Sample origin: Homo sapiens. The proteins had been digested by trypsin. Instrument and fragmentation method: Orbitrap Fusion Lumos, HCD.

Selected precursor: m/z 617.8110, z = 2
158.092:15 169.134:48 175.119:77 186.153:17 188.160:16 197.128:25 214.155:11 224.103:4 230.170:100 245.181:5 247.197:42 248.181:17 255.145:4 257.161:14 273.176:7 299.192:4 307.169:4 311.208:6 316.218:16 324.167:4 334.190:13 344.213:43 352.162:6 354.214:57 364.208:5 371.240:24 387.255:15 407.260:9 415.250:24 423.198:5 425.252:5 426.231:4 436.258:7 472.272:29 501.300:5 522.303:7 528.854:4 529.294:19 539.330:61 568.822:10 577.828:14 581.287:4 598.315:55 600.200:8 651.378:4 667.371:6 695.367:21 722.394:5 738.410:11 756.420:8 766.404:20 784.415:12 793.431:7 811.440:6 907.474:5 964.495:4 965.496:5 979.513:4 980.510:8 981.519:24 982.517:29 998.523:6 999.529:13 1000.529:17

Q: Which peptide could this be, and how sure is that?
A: [TMT6plex]-NAGGS[Phospho]PAPVR - 99%

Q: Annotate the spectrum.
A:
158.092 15 y1-NH3
169.134 48 int(PV-CO)
175.119 77 y1
186.153 17 n/a
188.160 16 n/a
197.128 25 int(PV)
214.155 11 n/a
224.103 4 n/a
230.170 100 intact tag
245.181 5 n/a
247.197 42 n/a
248.181 17 n/a
255.145 4 n/a
257.161 14 y2-NH3
273.176 7 n/a
299.192 4 n/a
307.169 4 n/a
311.208 6 n/a
316.218 16 a1
324.167 4 n/a
334.190 13 n/a
344.213 43 b1
352.162 6 n/a
354.214 57 y3-NH3
364.208 5 n/a
371.240 24 y3
387.255 15 a2
407.260 9 n/a
415.250 24 b2
423.198 5 n/a
425.252 5 y4-NH3
426.231 4 n/a
436.258 7 n/a
472.272 29 b3
501.300 5 a4
522.303 7 y5-NH3
528.854 4 n/a
529.294 19 b4
539.330 61 y5
568.822 10 precursor-H3PO4 2+
577.828 14 n/a
581.287 4 n/a
598.315 55 b5-H3PO4
600.200 8 n/a
651.378 4 n/a
667.371 6 n/a
695.367 21 b6-H3PO4
722.394 5 y8-H3PO4
738.410 11 n/a
756.420 8 n/a
766.404 20 b7-H3PO4
784.415 12 n/a
793.431 7 y9-H3PO4
811.440 6 n/a
907.474 5 n/a
964.495 4 n/a
965.496 5 n/a
979.513 4 n/a
980.510 8 n/a
981.519 24 n/a
982.517 29 n/a
998.523 6 n/a
999.529 13 n/a
1000.529 17 n/a

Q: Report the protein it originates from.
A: MAP7 domain-containing protein 1 (MAP7D1, Q3KQU3), residues 395 to 404.

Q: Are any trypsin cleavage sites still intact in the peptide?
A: Zero missed sites.